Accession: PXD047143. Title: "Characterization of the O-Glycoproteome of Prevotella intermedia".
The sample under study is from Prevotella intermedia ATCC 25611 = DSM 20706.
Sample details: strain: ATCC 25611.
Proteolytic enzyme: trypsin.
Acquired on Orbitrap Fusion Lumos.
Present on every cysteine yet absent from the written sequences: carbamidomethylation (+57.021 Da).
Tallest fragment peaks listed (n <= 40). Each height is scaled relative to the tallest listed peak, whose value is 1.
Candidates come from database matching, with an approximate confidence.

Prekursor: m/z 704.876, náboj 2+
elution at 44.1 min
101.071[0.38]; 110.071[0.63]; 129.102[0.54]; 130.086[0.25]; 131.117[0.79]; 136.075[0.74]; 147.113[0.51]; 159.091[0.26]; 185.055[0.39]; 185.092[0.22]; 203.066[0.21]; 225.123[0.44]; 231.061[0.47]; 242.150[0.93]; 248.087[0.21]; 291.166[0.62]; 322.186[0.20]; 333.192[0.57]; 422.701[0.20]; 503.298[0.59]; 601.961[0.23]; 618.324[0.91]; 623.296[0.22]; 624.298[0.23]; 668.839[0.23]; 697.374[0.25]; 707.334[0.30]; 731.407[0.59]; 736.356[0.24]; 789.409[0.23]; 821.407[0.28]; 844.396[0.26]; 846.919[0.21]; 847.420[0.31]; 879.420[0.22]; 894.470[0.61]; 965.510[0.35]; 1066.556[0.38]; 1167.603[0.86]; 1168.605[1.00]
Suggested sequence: LQTTAYLN[Deamidated]GIWK
Match probability: 0.99
Explained intensity: 58% | Bond coverage: 9 of 11 | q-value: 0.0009 | Measured neutral mass: 1407.737 Da
Interpreted peaks:
y10 isotope: 1168.605
b2: 242.150
y5: 618.324
y10: 1167.603
imm. Y: 136.075
y7: 894.470
y4: 503.298
y6: 731.407
y2: 333.192
y1-H2O: 129.102
y1: 147.113
b2-NH3: 225.123
y9: 1066.556
imm. Q: 101.071
y8: 965.510
imm. W: 159.091
y1-NH3: 130.086